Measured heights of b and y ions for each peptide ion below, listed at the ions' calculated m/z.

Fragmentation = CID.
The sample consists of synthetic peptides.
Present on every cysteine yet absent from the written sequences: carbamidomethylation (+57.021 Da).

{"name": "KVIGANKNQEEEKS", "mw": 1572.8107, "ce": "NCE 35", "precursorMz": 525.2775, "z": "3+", "peaks": {"228.171": [30, "b2"], "234.145": [20, "y2"], "341.255": [40, "b3"], "363.187": [50, "y3"], "413.251": [10, "b8²⁺"], "432.191": [20, "y7²⁺"], "469.313": [40, "b5"], "477.280": [40, "b9²⁺"], "492.230": [60, "y4"], "496.238": [80, "y8²⁺"], "541.801": [30, "b10²⁺"], "553.260": [20, "y9²⁺"], "583.356": [30, "b6"], "588.778": [70, "y10²⁺"], "606.323": [100, "b11²⁺"], "617.289": [280, "y11²⁺"], "621.273": [90, "y5"], "670.844": [210, "b12²⁺"], "673.831": [1000, "y12²⁺"], "711.451": [50, "b7"], "723.365": [840, "y13²⁺"], "734.891": [190, "b13²⁺"], "749.331": [20, "y6"], "863.374": [30, "y7"]}}

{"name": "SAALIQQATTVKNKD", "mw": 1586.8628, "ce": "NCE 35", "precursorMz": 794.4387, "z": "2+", "peaks": {"230.114": [80, "b3"], "262.140": [103, "y2"], "343.198": [402, "b4"], "376.183": [276, "y3"], "403.224": [34, "y7²⁺"], "438.743": [172, "y8²⁺"], "456.282": [287, "b5"], "502.772": [46, "y9²⁺"], "504.278": [793, "y4"], "566.801": [138, "y10²⁺"], "584.340": [195, "b6"], "603.346": [276, "y5"], "606.851": [80, "b12²⁺"], "623.344": [356, "y11²⁺"], "663.872": [126, "b13²⁺"], "679.886": [471, "y12²⁺"], "704.394": [471, "y6"], "712.399": [253, "b7"], "715.404": [655, "y13²⁺"], "727.920": [1000, "b14²⁺"], "750.923": [253, "y14²⁺"], "783.436": [195, "b8"], "805.441": [276, "y7"], "876.479": [575, "y8"], "884.484": [138, "b9"], "985.531": [126, "b10"], "1004.537": [437, "y9"], "1084.600": [195, "b11"], "1132.596": [828, "y10"], "1212.695": [69, "b12"], "1245.680": [471, "y11"], "1326.738": [322, "b13"], "1358.764": [80, "y12"], "1429.801": [23, "y13"]}}

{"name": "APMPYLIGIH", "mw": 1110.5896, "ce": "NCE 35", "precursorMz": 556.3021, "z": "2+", "peaks": {"169.097": [40, "b2"], "269.161": [20, "y2"], "300.138": [160, "b3"], "326.182": [100, "y3"], "358.211": [10, "y6²⁺"], "397.190": [40, "b4"], "406.737": [150, "y7²⁺"], "439.266": [110, "y4"], "472.257": [570, "y8²⁺"], "520.784": [330, "y9²⁺"], "673.338": [60, "b6"], "715.414": [60, "y6"], "786.422": [80, "b7"], "812.466": [1000, "y7"], "943.507": [210, "y8"], "956.527": [80, "b9"]}}

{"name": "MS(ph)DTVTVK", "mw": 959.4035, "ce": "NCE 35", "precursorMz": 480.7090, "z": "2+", "peaks": {"147.113": [170, "y1"], "246.181": [160, "y2"], "274.176": [20, "y5²⁺"], "299.046": [260, "b2"], "331.690": [110, "y6²⁺"], "347.229": [690, "y3"], "414.073": [200, "b3"], "415.189": [150, "y7²⁺"], "446.297": [340, "y4"], "515.121": [110, "b4"], "547.345": [400, "y5"], "614.189": [280, "b5"], "662.372": [720, "y6"], "715.237": [130, "b6"], "814.305": [150, "b7"], "829.370": [1000, "y7"]}}